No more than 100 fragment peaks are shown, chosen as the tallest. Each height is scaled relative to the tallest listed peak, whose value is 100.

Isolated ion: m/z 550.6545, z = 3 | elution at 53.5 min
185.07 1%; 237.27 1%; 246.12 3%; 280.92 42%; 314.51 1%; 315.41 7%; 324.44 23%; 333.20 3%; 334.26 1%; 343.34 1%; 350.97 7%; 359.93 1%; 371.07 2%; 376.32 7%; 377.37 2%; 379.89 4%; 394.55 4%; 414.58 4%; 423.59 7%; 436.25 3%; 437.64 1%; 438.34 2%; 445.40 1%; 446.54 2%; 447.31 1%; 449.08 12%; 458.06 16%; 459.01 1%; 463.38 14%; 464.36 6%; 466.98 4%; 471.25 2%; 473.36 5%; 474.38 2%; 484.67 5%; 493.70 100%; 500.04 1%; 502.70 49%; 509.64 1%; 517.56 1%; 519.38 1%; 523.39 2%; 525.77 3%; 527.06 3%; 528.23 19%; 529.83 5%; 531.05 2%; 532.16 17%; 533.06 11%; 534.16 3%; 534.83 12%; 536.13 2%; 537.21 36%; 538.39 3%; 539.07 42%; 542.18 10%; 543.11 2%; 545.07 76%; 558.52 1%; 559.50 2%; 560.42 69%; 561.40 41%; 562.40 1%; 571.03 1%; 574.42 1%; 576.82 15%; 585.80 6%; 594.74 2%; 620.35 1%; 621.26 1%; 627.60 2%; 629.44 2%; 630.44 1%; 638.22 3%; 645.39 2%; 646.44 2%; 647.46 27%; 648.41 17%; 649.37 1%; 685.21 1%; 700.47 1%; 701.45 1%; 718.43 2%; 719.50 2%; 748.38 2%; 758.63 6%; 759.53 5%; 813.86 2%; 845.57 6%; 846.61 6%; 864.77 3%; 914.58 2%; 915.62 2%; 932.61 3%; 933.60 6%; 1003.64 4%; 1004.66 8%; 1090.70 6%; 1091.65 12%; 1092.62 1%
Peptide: (+229.16)-IQSSLSSASPSK(+229.16)
ID confidence: confident, 99%
PTMs: a TMT 6/10/11-plex tag on the N-terminus and a TMT 6/10/11-plex tag on K12
Calculated monoisotopic mass: 1648.9401 Da
Bonds covered: 8 of 11
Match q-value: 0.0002
Protein match: ORC ubiquitin ligase 1 (OBI1, Q5W0B1)
Measured neutral mass: 1648.942 Da
Order not shown by the fragments: I1-Q2, S3-L5
Explained peaks:
280.92	y(3)^2
324.44	y(4)^2
376.32	y(1)
377.37	y(1) isotope
458.06	b(7)-18^2
463.38	y(2)
464.36	y(2) isotope
466.98	b(7)^2
471.25	b(2)
493.70	b(8)-18^2
502.70	b(8)^2
537.21	b(9)-18^2
545.07	p-18^3
560.42	y(3)
647.46	y(4)
718.43	y(5)
758.63	b(5)
845.57	b(6)
932.61	b(7)
1003.64	b(8)
1090.70	b(9)

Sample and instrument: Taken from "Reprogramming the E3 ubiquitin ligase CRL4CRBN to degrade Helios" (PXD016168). Sample from Homo sapiens. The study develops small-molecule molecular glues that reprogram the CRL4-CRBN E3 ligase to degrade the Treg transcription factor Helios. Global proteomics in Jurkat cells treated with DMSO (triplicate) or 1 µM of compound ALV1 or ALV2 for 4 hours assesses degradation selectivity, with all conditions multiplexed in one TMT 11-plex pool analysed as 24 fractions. Proteins were digested with trypsin. Spectra were recorded on Orbitrap Fusion Lumos using CID fragmentation. The fragment scans are low resolution (about ±0.5 m/z).